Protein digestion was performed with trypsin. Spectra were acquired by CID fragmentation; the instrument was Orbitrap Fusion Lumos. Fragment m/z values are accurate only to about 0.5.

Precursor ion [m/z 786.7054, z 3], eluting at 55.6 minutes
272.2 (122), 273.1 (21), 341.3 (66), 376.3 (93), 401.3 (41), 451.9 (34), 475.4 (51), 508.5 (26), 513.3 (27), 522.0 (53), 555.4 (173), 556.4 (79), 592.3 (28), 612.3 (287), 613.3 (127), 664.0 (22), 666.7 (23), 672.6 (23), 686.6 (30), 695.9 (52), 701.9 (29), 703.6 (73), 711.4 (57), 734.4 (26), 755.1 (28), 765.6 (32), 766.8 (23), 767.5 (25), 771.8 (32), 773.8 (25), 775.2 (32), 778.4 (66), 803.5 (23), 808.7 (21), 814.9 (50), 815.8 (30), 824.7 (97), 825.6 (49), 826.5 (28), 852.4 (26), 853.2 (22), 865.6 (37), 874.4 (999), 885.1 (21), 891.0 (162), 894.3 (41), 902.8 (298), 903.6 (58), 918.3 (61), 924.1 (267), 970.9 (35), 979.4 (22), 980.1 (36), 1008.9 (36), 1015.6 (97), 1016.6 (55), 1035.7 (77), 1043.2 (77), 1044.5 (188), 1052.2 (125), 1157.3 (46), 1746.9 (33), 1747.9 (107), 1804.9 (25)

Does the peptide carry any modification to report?
Yes, the following: a TMT 6/10/11-plex tag on the N-terminus, carbamidomethylation on C1 and carbamidomethylation on C8.

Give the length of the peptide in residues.
The peptide has 19 residues.

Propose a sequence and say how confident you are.
* (tmt)-C(cam)SDPNVIC(cam)ETQNVGPGEPR | 99%

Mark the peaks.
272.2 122 y(2)
273.1 21 ?
341.3 66 ?
376.3 93 ?
401.3 41 y(3)
451.9 34 ?
475.4 51 ?
508.5 26 ?
513.3 27 ?
522.0 53 ?
555.4 173 y(5)
556.4 79 y(5) 13C
592.3 28 ?
612.3 287 y(6)
613.3 127 y(6) 13C
664.0 22 ?
666.7 23 ?
672.6 23 y(12) 2+
686.6 30 ?
695.9 52 ?
701.9 29 ?
703.6 73 b(10) 2+
711.4 57 y(7)
734.4 26 ?
755.1 28 ?
765.6 32 ?
766.8 23 ?
767.5 25 b(11) 2+
771.8 32 ?
773.8 25 ?
775.2 32 ?
778.4 66 y(14) 2+
803.5 23 b(5)
808.7 21 ?
814.9 50 ?
815.8 30 ?
824.7 97 b(12) 2+
825.6 49 ?
826.5 28 ?
852.4 26 ?
853.2 22 ?
865.6 37 ?
874.4 999 ?
885.1 21 ?
891.0 162 ?
894.3 41 ?
902.8 298 b(14) 2+
903.6 58 ?
918.3 61 ?
924.1 267 ?
970.9 35 ?
979.4 22 ?
980.1 36 ?
1008.9 36 ?
1015.6 97 b(7)
1016.6 55 b(7) 13C
1035.7 77 ?
1043.2 77 ?
1044.5 188 b(17) 2+
1052.2 125 ?
1157.3 46 ?
1746.9 33 b(13)
1747.9 107 ?
1804.9 25 ?

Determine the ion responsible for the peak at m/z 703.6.
m/z 703.6 is assigned as b(10) 2+, that is, the first 10 residues (CSDPNVICET), charge 2+.

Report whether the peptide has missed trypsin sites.
None were missed.

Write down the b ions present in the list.
b5, b7, b10, b11, b12, b13, b14 and b17.